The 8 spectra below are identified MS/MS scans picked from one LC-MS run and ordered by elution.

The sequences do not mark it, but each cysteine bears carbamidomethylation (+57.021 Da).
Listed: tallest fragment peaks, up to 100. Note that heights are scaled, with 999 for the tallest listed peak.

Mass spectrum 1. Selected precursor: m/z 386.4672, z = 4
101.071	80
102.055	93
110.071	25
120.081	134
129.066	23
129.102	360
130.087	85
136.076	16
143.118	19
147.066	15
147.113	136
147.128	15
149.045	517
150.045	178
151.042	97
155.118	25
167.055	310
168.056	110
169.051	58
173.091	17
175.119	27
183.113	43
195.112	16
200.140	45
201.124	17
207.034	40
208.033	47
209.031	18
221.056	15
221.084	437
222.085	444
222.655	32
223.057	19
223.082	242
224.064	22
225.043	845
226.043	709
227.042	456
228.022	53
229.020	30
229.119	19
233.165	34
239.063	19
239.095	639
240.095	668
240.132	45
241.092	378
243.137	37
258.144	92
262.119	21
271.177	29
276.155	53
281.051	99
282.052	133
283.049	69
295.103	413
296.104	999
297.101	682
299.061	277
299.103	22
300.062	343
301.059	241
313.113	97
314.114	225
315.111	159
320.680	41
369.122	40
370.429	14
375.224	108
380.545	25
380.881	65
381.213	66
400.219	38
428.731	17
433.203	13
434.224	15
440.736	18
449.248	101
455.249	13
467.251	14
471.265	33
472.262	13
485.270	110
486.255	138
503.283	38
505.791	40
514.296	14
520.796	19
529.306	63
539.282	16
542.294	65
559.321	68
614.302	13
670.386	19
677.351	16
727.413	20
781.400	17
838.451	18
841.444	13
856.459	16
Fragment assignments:
  147.113 y1
  276.155 y2
  375.224 y3
  503.283 y4
  200.140 b2
  271.177 b3
  400.219 b4
  542.294 b6
  670.386 b7
  485.270 b10²⁺
  520.796 b11²⁺
  129.102 y1-H2O
  130.087 y1-NH3
  258.144 y2-H2O
  486.255 y4-NH3
  243.137 y4-H2O²⁺
  183.113 b2-NH3
  514.296 a6
  101.071 Imm-Q
  102.055 Imm-E
Proposed sequence: KAAEAAKIEGAQVEK [fairly confident]
Formula: C66H115N19O23
Matched intensity: 12%

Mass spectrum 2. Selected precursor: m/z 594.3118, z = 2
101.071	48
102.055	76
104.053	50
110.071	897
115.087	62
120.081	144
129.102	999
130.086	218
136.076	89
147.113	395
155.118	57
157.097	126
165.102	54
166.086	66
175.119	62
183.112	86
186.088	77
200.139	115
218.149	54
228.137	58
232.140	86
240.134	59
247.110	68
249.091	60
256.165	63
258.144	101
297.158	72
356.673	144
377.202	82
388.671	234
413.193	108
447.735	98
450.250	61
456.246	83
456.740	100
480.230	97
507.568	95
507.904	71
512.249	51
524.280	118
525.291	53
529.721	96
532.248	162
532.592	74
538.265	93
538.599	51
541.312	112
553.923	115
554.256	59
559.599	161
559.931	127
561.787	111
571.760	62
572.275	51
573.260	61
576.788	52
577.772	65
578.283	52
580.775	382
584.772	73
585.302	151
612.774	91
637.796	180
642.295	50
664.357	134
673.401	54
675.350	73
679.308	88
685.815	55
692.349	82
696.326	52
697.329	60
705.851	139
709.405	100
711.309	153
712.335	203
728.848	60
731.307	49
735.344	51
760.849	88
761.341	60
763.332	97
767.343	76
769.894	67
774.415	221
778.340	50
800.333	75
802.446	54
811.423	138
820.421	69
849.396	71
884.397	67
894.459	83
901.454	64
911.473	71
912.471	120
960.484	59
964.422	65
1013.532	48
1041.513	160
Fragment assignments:
  147.113 y1
  377.202 y3
  524.280 y4
  960.484 y8
  480.230 b4
  297.158 b5²⁺
  664.357 b6
  811.423 b7
  912.471 b8
  456.740 b8²⁺
  1041.513 b9
  129.102 y1-H2O
  130.086 y1-NH3
  258.144 y2-H2O
  578.283 y5-NH3
  894.459 b8-H2O
  447.735 b8-H2O²⁺
  512.249 b9-H2O²⁺
  585.302 precursor-H2O²⁺
  102.055 Imm-E
  110.071 Imm-H
  120.081 Imm-F
Proposed sequence: ARHDLAFTEK [confident]
Formula: C52H82N16O16
Matched intensity: 39%

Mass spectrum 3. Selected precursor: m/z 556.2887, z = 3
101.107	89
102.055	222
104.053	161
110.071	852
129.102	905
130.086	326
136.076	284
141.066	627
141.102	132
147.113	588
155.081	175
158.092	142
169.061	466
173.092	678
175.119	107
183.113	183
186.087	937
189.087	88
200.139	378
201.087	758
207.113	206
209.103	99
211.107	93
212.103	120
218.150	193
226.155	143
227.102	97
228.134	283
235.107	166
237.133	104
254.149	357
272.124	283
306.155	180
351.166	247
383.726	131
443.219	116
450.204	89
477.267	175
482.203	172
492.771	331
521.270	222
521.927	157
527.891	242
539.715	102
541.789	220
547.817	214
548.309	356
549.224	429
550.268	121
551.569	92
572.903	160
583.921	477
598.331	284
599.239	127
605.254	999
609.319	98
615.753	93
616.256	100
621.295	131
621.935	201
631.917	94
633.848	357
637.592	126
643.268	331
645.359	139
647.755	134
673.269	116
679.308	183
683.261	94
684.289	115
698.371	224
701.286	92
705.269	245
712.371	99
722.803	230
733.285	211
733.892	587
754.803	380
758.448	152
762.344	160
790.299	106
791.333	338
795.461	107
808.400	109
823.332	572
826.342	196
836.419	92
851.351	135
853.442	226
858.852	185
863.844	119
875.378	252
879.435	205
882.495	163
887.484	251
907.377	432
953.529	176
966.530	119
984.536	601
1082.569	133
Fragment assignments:
  175.119 y1
  795.461 y7
  882.495 y8
  953.529 y9
  477.267 y9²⁺
  1082.569 y10
  541.789 y10²⁺
  598.331 y11²⁺
  633.848 y12²⁺
  698.371 y13²⁺
  733.892 y14²⁺
  201.087 b2
  272.124 b3
  158.092 y1-NH3
  173.092 a2
  101.107 Imm-K
  102.055 Imm-E
  110.071 Imm-H
Proposed sequence: AEAEALEASGHNLKAR [confident]
Formula: C69H115N23O25
Matched intensity: 22%
Probable co-eluting peptide: KPEIAEANIK (2+), giving y1 147.113, b2 226.155, y6 645.359, b8 853.442, y8 887.484, b9 966.530, y9 984.536

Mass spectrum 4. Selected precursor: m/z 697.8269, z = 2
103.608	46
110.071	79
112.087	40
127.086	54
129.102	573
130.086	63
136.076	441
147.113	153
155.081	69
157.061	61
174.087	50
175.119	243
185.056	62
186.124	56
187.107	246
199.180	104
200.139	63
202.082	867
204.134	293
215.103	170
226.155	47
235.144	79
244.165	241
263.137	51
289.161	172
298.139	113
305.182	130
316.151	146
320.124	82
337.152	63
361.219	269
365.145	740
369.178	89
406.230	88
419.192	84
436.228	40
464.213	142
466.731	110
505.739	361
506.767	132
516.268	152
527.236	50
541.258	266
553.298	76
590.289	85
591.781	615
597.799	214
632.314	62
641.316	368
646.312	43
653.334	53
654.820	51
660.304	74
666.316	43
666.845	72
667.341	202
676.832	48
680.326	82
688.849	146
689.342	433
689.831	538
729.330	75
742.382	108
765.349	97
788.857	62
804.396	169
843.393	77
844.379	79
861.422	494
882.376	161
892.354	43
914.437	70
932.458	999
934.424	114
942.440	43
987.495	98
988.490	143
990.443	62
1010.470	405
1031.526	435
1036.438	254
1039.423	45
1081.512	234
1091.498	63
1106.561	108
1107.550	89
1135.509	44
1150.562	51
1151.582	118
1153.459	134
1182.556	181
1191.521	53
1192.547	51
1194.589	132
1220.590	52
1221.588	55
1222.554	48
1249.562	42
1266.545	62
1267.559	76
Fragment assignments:
  147.113 y1
  204.134 y2
  892.354 y8
  1039.423 y9
  1153.459 y10
  1266.545 y11
  1191.521 b10
  129.102 y1-H2O
  130.086 y1-NH3
  186.124 y2-H2O
  187.107 y2-NH3
  1267.559 y11 M+1
Proposed sequence: KINFEEEGEDGK [fairly confident]
Formula: C59H91N15O24
Matched intensity: 11%

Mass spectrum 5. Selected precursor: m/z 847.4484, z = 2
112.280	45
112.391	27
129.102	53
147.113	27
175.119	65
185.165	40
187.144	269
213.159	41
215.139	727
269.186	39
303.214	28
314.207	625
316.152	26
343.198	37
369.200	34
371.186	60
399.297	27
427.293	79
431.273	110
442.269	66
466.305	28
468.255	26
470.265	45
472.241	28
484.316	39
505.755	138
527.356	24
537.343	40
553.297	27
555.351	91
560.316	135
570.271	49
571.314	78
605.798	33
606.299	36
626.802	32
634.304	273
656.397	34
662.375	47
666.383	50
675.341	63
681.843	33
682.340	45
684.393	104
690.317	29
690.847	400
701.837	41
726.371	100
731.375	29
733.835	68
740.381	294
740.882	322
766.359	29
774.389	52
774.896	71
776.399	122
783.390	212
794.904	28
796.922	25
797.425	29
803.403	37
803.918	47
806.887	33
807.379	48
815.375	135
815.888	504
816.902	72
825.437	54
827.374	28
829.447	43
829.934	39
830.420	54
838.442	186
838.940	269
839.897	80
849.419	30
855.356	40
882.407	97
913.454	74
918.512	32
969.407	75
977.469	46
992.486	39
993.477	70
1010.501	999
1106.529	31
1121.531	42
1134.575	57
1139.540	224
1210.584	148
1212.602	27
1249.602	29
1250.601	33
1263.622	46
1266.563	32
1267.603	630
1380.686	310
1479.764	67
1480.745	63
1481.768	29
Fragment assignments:
  147.113 y1
  303.214 y2
  431.273 y3
  560.316 y4
  675.341 y5
  913.454 y7
  1010.501 y8
  505.755 y8²⁺
  1139.540 y9
  570.271 y9²⁺
  1210.584 y10
  605.798 y10²⁺
  1267.603 y11
  634.304 y11²⁺
  1380.686 y12
  690.847 y12²⁺
  1479.764 y13
  740.381 y13²⁺
  796.922 y14²⁺
  215.139 b2
  314.207 b3
  427.293 b4
  484.316 b5
  555.351 b6
  684.393 b7
  918.512 b9
  1134.575 b11
  1263.622 b12
  774.389 b14²⁺
  129.102 y1-H2O
  992.486 y8-H2O
  993.477 y8-NH3
  1121.531 y9-H2O
  1249.602 y11-H2O
  681.843 y12-H2O²⁺
  682.340 y12-NH3²⁺
  731.375 y13-H2O²⁺
  466.305 b5-H2O
  537.343 b6-H2O
  666.383 b7-H2O
  187.144 a2
  399.297 a4
  527.356 a6
  656.397 a7
  838.442 precursor-H2O²⁺
  838.940 precursor-NH3²⁺
  185.165 internal LV-CO
  213.159 internal LV
  606.299 y10²⁺ M+1
  740.882 y13²⁺ M+1
  774.896 b14²⁺ M+1
  797.425 y14²⁺ M+1
  1250.601 y11-H2O M+1
Proposed sequence: TLVIGAEPHTDEQRK [confident]
Formula: C72H120N22O25
Matched intensity: 72%
Probable co-eluting peptide: VESLCEHNPM[Oxidation]LGHR (2+), giving y1 175.119, b3 316.152, y3 369.200, y6 726.371, b8 969.407, y8 977.469

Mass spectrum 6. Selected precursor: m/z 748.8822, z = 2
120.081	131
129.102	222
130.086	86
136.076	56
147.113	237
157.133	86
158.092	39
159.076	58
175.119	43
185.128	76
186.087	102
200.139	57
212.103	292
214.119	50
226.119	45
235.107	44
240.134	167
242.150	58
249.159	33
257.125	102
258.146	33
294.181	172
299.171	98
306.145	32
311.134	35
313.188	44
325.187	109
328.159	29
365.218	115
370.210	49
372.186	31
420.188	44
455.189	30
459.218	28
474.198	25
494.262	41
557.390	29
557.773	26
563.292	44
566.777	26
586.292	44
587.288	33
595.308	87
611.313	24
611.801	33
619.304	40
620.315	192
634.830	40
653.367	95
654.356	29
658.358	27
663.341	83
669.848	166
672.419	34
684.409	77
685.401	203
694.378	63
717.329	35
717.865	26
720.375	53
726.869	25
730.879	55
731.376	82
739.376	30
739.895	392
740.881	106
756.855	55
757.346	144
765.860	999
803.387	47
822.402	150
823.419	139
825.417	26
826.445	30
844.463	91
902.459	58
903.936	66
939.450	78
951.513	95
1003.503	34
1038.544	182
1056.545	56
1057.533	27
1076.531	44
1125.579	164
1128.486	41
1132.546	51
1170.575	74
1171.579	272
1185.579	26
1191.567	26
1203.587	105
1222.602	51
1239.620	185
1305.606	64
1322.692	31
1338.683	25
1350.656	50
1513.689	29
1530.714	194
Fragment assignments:
  147.113 y1
  294.181 y2
  365.218 y3
  494.262 y4
  595.308 y5
  694.378 y6
  823.419 y7
  951.513 y8
  1038.544 y9
  1125.579 y10
  563.292 y10²⁺
  1239.620 y11
  620.315 y11²⁺
  1338.683 y12
  669.848 y12²⁺
  720.375 y13²⁺
  159.076 b2
  258.146 b3
  372.186 b4
  459.218 b5
  803.387 b8
  902.459 b9
  1003.503 b10
  1132.546 b11
  566.777 b11²⁺
  1203.587 b12
  1350.656 b13
  129.102 y1-H2O
  130.086 y1-NH3
  1222.602 y11-NH3
  611.313 y11-H2O²⁺
  611.801 y11-NH3²⁺
  240.134 b3-H2O
  557.773 b11-H2O²⁺
  1185.579 b12-H2O
  120.081 Imm-F
Proposed sequence: GTVNSSKEVTEAFK [confident]
Formula: C64H105N17O24
Matched intensity: 37%
Probable co-eluting peptide: LANAAYIPQNDNTNKTDQQK (3+), giving b2 185.128, b3 299.171, b4 370.210, y5 619.304, b10 1056.545, y9 1076.531, b11 1171.579, y11 1305.606, y13 1530.714

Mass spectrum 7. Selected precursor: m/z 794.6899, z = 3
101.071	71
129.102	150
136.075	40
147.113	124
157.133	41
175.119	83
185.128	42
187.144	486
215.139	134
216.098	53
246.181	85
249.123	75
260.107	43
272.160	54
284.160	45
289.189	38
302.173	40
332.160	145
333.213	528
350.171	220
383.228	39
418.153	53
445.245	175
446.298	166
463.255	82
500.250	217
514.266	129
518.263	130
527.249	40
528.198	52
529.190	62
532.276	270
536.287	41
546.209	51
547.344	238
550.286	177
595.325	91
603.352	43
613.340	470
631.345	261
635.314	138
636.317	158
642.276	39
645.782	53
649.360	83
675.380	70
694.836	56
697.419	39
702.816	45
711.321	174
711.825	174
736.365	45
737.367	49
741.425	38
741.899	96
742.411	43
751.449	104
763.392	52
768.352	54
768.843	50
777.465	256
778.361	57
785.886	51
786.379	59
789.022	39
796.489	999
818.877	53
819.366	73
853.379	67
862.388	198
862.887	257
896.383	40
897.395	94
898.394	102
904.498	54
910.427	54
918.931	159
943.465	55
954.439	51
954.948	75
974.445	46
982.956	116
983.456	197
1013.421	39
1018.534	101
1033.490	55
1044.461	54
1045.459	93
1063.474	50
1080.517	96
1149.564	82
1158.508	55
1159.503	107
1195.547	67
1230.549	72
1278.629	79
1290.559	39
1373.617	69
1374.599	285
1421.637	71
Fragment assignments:
  175.119 y1
  943.465 y7
  1080.517 y8
  768.352 y12²⁺
  818.877 y13²⁺
  862.388 y14²⁺
  918.931 y15²⁺
  954.439 y16²⁺
  982.956 y17²⁺
  1033.490 y18²⁺
  418.153 b4
  546.209 b6
  1063.474 y8-NH3
  853.379 y14-H2O²⁺
  910.427 y15-NH3²⁺
  974.445 y17-NH3²⁺
  528.198 b6-H2O
  529.190 b6-NH3
  642.276 b7-NH3
  789.022 precursor-NH3³⁺
  862.887 y14²⁺ M+1
  954.948 y16²⁺ M+1
  983.456 y17²⁺ M+1
Proposed sequence: DSNTGAISTDPENHNLMCHLR [fairly confident]
Formula: C95H152N32O36S2
Matched intensity: 17%

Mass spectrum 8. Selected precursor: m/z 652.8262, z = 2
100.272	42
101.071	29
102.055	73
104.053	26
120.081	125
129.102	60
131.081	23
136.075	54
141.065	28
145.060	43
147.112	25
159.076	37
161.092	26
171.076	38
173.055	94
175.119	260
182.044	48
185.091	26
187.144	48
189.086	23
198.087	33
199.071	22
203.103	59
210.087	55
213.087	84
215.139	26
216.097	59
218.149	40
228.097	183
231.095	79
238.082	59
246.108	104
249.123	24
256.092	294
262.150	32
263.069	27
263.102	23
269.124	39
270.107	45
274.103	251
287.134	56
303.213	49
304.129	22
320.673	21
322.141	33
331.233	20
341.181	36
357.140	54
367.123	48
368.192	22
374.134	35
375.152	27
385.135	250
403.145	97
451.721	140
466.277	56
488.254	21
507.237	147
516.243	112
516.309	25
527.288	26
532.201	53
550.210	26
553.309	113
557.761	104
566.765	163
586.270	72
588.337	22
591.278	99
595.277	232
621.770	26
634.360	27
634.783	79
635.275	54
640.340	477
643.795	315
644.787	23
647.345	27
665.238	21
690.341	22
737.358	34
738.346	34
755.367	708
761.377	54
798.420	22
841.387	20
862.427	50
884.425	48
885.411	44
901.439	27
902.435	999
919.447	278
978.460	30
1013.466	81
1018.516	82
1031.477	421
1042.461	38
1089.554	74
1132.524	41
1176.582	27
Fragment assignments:
  175.119 y1
  761.377 y6
  862.427 y7
  919.447 y8
  1018.516 y9
  1089.554 y10
  1176.582 y11
  216.097 b2
  287.134 b3
  901.439 y8-H2O
  198.087 b2-H2O
  199.071 b2-NH3
  269.124 b3-H2O
  270.107 b3-NH3
  368.192 b4-H2O
  101.071 a1
  104.053 Imm-M
Proposed sequence: QSAVGTNMPLMR [confident]
Formula: C53H93N17O17S2
Matched intensity: 13%

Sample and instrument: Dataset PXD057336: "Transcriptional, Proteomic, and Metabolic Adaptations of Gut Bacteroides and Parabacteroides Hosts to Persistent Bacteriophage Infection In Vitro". Digest: trypsin. Acquisition details: instrument Orbitrap Exploris 480, fragmentation HCD.